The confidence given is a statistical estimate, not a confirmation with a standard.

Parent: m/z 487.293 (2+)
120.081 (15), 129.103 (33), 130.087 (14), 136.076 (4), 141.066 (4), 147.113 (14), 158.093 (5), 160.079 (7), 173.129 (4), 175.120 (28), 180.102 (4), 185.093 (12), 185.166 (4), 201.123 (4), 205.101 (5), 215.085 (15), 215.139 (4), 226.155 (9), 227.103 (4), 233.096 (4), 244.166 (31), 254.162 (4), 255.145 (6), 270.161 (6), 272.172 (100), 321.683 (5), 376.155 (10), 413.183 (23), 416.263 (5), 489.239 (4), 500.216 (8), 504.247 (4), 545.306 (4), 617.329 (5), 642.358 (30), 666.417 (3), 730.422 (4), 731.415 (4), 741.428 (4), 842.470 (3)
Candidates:
1. KLM[+15.9949]DLLPK (99%)
Modified residues: oxidation on M3; Chemical formula: C44H80N10O12S; Cleavages seen: 4 of 7; Precursor neutral mass: 972.571 Da
Ions assigned:
129.103 y1-H2O
130.087 y1-NH3
147.113 y1
226.155 y2-H2O
244.166 y2
504.247 b4
617.329 b5
666.417 b6-CH4SO
730.422 b6

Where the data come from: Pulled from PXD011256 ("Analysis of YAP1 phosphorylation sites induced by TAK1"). The sample analysed here came from Homo sapiens. The sample: strain: HEK293T; material: cells; genotype: Flag-YAP with HA-TAK1 overexpression; extract: anti-Flag immunoprecipitate (YAP). Peptides were generated by digestion with trypsin. Instrument = LTQ Orbitrap Elite; fragmentation = HCD.